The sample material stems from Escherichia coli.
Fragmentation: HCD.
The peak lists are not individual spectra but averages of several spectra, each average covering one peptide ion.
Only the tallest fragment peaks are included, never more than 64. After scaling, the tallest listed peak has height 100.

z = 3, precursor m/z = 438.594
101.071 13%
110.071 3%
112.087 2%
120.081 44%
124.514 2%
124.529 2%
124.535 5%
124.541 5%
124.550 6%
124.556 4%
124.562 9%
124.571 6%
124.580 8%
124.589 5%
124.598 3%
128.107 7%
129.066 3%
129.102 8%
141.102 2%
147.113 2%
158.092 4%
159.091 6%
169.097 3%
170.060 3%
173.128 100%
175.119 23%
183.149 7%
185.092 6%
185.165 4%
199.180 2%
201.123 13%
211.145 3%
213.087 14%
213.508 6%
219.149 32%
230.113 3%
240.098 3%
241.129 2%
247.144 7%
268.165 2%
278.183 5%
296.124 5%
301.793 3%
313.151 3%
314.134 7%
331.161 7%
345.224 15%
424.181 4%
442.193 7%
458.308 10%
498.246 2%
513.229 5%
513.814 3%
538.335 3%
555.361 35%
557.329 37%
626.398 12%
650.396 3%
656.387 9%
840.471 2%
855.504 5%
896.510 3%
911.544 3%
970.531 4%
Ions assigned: 175.119 (y(1)); 656.387 (y(5)); 513.814 (y(8)^2); 557.329 (y(9)^2); 201.123 (b(2)); 158.092 (y(1)-NH3); 896.510 (y(7)-NH3); 173.128 (a(2)); 112.087 (immonium R-NH3); 159.091 (immonium W)
Sequences that fit: {"TVSLTRPVWVR": "very likely"}
Modifications: none; Theoretical neutral mass: 1312.7616 Da; Intensity explained: 35%; Bonds covered: 4 of 10; Protein match: UPF0194 membrane protein YbhG (ybhG, P75777); Location: 234-244